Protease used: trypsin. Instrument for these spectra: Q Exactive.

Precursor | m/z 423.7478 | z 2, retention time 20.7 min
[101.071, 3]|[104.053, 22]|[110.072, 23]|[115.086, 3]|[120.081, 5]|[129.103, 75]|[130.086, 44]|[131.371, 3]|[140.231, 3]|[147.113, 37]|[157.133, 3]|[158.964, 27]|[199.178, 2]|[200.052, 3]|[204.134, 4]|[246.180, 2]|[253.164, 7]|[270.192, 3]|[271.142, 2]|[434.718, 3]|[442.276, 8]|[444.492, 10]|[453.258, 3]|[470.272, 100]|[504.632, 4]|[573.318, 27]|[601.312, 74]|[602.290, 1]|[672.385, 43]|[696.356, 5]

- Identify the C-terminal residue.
  Lysine, symbol K.

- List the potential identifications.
  IRAEMVK
Confidence: fairly confident

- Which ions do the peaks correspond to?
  {"imm. M": 104.053, "y1-H2O": 129.103, "y1-NH3": 130.086, "y1": 147.113, "y2": 246.180, "b2-NH3": 253.164, "b2": 270.192, "a4": 442.276, "b4": 470.272, "a5": 573.318, "b5": 601.312}

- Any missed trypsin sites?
  After R2; 1 in total.

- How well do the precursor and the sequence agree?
  The theoretical value, m/z 423.7469, yields a relative error of +2.1 ppm.